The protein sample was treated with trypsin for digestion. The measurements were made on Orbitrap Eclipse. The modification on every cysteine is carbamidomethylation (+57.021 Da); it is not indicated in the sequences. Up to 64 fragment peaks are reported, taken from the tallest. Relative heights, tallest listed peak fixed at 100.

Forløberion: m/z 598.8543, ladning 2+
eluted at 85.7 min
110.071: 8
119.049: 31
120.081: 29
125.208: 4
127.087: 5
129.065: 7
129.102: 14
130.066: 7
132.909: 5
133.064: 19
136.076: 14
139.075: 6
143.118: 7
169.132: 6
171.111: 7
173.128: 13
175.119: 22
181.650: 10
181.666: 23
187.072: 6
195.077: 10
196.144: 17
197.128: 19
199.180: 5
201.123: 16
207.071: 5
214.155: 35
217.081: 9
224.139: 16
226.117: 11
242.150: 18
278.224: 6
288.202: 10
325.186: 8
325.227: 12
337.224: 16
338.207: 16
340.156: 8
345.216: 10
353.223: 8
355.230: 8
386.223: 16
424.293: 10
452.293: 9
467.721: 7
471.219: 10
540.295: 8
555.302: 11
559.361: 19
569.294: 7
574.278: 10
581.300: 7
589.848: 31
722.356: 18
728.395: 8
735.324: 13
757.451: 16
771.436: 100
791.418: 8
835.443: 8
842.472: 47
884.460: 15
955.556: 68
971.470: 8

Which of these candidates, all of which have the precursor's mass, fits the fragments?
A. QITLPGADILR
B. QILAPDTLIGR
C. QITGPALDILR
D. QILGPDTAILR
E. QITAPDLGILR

B, i.e. QILAPDTLIGR. Matched b and y ion counts: 4 for A, 8 for B, 4 for C, 6 for D and 4 for E.

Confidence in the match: 99%
Annotation:
* 175.119 = y1
* 559.361 = y5
* 771.436 = y7
* 386.223 = y7 2+
* 842.472 = y8
* 955.556 = y9
* 242.150 = b2
* 355.230 = b3
* 224.139 = b2-H2O
* 337.224 = b3-H2O
* 338.207 = b3-NH3
* 214.155 = a2
* 589.848 = p-H2O 2+
* 143.118 = int(IG-CO)
* 171.111 = int(IG)
* 217.081 = int(DT)